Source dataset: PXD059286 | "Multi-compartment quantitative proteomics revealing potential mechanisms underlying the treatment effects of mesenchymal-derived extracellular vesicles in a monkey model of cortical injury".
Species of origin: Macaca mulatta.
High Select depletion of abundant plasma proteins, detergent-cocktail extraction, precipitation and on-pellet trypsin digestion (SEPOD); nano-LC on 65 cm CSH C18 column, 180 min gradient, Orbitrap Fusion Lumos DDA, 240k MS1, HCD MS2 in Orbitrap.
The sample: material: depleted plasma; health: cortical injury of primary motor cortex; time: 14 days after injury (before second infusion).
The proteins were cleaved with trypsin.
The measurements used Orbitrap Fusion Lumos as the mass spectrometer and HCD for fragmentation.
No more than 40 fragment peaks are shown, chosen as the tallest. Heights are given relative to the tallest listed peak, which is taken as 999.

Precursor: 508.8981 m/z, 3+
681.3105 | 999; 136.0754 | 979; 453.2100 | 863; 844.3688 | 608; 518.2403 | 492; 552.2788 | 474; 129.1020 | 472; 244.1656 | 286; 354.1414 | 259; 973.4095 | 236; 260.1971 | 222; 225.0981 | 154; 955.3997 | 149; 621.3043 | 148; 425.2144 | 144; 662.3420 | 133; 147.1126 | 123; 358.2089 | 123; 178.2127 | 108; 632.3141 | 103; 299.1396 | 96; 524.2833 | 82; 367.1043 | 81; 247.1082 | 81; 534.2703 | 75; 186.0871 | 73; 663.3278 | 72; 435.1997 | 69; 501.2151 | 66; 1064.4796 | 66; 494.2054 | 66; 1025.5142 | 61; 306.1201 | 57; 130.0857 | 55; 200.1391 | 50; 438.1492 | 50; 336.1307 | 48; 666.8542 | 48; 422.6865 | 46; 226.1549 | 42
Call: HSEVVEYYC(cam)NPK [confident, 99%]
Modified residues: carbamidomethylation on C9 | Theoretical neutral mass: 1523.6715 Da | Bond coverage: 9 of 11 | Species: Macaca mulatta | Measured neutral mass: 1523.672 Da | Order not fixed by the main ion series: H1-S2
Marked peaks:
mz,ion
147.1126,y1
244.1656,y2
358.2089,y3
518.2403,y4
422.6865,y6++
973.4095,y7
225.0981,b2
354.1414,b3
453.2100,b4
552.2788,b5
129.1020,y1-H2O
130.0857,y1-NH3
226.1549,y2-H2O
501.2151,y4-NH3
955.3997,y7-H2O
336.1307,b3-H2O
435.1997,b4-H2O
534.2703,b5-H2O
425.2144,a4
524.2833,a5
136.0754,Y immonium